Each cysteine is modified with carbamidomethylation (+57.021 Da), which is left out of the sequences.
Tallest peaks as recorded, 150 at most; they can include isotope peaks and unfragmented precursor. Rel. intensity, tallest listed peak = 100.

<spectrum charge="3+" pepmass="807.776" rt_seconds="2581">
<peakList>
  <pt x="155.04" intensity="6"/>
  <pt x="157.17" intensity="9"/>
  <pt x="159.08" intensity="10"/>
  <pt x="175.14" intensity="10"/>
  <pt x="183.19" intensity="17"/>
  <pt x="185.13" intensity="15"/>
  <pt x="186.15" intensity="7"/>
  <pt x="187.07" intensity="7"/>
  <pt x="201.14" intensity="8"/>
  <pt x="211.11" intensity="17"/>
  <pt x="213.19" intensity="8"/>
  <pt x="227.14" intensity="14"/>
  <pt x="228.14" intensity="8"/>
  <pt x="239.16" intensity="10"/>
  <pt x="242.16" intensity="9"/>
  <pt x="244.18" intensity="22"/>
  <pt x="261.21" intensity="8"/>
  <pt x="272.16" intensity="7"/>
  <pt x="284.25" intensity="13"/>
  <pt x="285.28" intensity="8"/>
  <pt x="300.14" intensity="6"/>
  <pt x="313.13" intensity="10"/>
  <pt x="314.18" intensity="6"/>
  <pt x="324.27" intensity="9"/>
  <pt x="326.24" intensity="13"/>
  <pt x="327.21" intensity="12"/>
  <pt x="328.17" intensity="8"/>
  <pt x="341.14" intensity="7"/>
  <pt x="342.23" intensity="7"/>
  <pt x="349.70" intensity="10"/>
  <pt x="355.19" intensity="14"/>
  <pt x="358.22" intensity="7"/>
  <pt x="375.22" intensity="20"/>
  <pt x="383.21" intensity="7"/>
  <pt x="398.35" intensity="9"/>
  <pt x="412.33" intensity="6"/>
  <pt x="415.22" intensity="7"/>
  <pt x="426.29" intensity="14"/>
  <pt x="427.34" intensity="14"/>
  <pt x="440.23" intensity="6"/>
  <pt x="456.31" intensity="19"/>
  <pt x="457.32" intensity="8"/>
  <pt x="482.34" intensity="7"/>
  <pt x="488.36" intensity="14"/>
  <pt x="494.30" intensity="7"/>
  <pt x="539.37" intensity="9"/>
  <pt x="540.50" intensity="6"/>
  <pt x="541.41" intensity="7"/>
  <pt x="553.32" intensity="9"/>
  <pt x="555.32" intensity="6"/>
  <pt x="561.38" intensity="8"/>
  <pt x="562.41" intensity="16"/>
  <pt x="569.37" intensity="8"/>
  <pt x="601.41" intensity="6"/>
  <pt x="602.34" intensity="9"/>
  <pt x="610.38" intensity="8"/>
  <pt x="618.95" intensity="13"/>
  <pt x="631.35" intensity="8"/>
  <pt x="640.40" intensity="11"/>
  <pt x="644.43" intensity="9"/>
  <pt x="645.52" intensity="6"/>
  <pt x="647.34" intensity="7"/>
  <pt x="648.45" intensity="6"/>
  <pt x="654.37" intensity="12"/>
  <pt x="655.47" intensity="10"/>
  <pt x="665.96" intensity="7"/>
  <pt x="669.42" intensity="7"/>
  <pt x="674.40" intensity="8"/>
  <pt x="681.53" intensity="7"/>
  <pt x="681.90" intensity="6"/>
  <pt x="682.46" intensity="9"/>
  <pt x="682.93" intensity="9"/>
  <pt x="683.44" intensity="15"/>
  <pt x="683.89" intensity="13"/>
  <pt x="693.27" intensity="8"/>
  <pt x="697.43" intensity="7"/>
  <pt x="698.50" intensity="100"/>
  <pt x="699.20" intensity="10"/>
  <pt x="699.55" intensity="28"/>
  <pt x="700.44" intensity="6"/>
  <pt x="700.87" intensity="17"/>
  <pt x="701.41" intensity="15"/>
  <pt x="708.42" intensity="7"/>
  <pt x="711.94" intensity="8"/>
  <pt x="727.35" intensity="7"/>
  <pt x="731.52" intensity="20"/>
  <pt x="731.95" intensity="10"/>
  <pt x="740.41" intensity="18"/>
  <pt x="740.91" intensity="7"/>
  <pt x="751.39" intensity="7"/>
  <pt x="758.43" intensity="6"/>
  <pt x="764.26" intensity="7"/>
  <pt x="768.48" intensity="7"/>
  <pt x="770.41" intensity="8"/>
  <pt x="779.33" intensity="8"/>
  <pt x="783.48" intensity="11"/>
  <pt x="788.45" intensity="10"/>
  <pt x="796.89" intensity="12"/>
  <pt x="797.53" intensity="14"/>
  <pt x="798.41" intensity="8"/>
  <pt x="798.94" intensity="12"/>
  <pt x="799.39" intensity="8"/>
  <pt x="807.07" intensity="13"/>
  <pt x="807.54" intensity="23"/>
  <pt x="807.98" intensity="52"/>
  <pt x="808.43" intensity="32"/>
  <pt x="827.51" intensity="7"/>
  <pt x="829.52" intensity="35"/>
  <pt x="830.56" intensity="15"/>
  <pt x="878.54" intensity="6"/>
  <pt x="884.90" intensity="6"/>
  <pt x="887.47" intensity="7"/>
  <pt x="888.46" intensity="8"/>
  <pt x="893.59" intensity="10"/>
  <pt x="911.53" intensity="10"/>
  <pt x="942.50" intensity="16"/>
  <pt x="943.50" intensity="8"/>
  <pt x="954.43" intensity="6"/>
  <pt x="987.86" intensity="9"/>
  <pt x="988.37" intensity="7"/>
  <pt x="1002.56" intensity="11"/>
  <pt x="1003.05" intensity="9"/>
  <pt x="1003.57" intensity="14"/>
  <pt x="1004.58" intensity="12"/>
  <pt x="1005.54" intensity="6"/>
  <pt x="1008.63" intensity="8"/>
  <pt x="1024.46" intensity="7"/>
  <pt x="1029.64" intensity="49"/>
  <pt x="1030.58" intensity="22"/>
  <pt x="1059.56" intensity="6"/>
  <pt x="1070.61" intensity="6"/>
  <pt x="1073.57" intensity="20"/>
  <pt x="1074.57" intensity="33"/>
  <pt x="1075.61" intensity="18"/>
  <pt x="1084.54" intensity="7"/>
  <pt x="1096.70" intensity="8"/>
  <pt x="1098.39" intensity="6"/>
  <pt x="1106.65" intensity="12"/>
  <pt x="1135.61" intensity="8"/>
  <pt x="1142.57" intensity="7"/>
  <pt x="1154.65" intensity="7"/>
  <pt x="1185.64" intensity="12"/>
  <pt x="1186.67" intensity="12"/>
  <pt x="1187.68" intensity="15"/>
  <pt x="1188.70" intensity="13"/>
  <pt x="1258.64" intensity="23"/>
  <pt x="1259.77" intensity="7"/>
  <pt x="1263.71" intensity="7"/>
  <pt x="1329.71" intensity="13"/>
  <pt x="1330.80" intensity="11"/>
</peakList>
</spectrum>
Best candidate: IPLDNTKEPLDGVSLMPLINNK (firm, 99%)
Molecular formula: C107H181N27O34S
Calculated monoisotopic mass: 2420.2985 Da
Bond coverage: 18 of 21
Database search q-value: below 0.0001
Protein's organism: Nitrosopumilus maritimus
Precursor neutral mass: 2420.306 Da
Order not shown by the fragments: D4-N5, K7-E8, N21-K22
Assignments:
mz,ion
183.19,a2
211.11,b2
244.18,y2-17
261.21,y2
324.27,b3
358.22,y3-17
375.22,y3
456.31,b8^2
488.36,y4
553.32,b5
561.38,b10^2
601.41,y5
618.95,b11^2
647.34,b12^2
654.37,b6
698.50,y6
731.52,b14-18^2
740.41,b14^2
796.89,b15^2
829.52,y7
830.56,y7+i
911.53,b8
942.50,y8
943.50,y8+i
1008.63,b9
1029.64,y9
1030.58,y9+i
1154.65,y21^2
1185.64,y11

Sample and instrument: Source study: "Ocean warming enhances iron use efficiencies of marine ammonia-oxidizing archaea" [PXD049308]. Sample organism: Nitrosopumilus maritimus SCM1. Recorded for this sample: strain: SCM1; material: whole cells; medium: trace metal clean medium with 1 mM ammonia. Digestion protease: trypsin. The spectra were recorded on Orbitrap Fusion. Fragment tolerance: 0.5 m/z.